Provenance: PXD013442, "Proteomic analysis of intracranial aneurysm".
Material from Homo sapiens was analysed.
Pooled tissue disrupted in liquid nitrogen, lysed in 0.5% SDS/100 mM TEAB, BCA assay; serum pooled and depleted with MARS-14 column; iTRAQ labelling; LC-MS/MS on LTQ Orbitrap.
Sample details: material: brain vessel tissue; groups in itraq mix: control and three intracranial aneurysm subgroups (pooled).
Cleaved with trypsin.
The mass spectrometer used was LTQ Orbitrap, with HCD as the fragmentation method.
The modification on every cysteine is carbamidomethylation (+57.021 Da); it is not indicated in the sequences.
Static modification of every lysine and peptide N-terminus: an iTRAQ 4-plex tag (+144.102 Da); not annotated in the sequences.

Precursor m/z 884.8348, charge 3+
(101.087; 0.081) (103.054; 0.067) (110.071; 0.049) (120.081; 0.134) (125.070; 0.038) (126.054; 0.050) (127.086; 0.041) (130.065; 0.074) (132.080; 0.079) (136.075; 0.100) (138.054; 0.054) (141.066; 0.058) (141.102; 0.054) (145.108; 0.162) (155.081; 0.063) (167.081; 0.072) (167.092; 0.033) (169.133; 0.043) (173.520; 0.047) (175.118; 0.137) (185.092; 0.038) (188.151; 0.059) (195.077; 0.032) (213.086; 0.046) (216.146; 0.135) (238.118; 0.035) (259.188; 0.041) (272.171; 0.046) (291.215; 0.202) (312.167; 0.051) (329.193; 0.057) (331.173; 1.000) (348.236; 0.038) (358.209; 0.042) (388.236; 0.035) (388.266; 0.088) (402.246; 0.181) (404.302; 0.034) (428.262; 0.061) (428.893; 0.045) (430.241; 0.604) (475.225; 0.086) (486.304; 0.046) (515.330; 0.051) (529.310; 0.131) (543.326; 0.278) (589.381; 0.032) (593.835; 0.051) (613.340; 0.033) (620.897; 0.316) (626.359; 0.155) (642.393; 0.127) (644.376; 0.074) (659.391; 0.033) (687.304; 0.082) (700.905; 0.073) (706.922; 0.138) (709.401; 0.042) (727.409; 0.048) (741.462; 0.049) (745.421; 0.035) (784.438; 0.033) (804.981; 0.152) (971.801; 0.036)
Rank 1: ADVLTTGAGNPVGDKLNVITVGPR
P(correct): 0.99
Modifications: only the fixed ones
Elemental formula: C110[13C]6H198N32[15N]2O36
Precursor mass error: -0.9 ppm
Share of listed intensity explained: 65%
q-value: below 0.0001
From protein: Catalase (CAT, P04040)
Protein's organism: Homo sapiens
Precursor neutral mass: 2651.483 Da
Residues the ladder does not order: G7-N10, P11-V12, G13-D14, K15-N17
Annotated peaks:
(101.087; 0.081)[unknown] (103.054; 0.067)[unknown] (110.071; 0.049)[unknown] (120.081; 0.134)[unknown] (125.070; 0.038)[unknown] (126.054; 0.050)[unknown] (127.086; 0.041)[int GP-28] (130.065; 0.074)[unknown] (132.080; 0.079)[unknown] (136.075; 0.100)[unknown] (138.054; 0.054)[unknown] (141.066; 0.058)[unknown] (141.102; 0.054)[unknown] (145.108; 0.162)[intact tag] (155.081; 0.063)[int GP] (167.081; 0.072)[unknown] (167.092; 0.033)[unknown] (169.133; 0.043)[unknown] (173.520; 0.047)[unknown] (175.118; 0.137)[y(1)] (185.092; 0.038)[unknown] (188.151; 0.059)[a(1)] (195.077; 0.032)[unknown] (213.086; 0.046)[unknown] (216.146; 0.135)[b(1)] (238.118; 0.035)[unknown] (259.188; 0.041)[unknown] (272.171; 0.046)[y(2)] (291.215; 0.202)[unknown] (312.167; 0.051)[y(3)-17] (329.193; 0.057)[y(3)] (331.173; 1.000)[b(2)] (348.236; 0.038)[unknown] (358.209; 0.042)[unknown] (388.236; 0.035)[unknown] (388.266; 0.088)[unknown] (402.246; 0.181)[a(3)] (404.302; 0.034)[unknown] (428.262; 0.061)[y(4)] (428.893; 0.045)[unknown] (430.241; 0.604)[b(3)] (475.225; 0.086)[unknown] (486.304; 0.046)[unknown] (515.330; 0.051)[a(4)] (529.310; 0.131)[y(5)] (543.326; 0.278)[b(4)] (589.381; 0.032)[unknown] (593.835; 0.051)[unknown] (613.340; 0.033)[unknown] (620.897; 0.316)[y(10)^2] (626.359; 0.155)[b(5)-18] (642.393; 0.127)[y(6)] (644.376; 0.074)[b(5)] (659.391; 0.033)[unknown] (687.304; 0.082)[unknown] (700.905; 0.073)[unknown] (706.922; 0.138)[y(12)^2] (709.401; 0.042)[unknown] (727.409; 0.048)[b(6)-18] (741.462; 0.049)[y(7)] (745.421; 0.035)[b(6)] (784.438; 0.033)[b(7)-18] (804.981; 0.152)[y(14)^2] (971.801; 0.036)[unknown]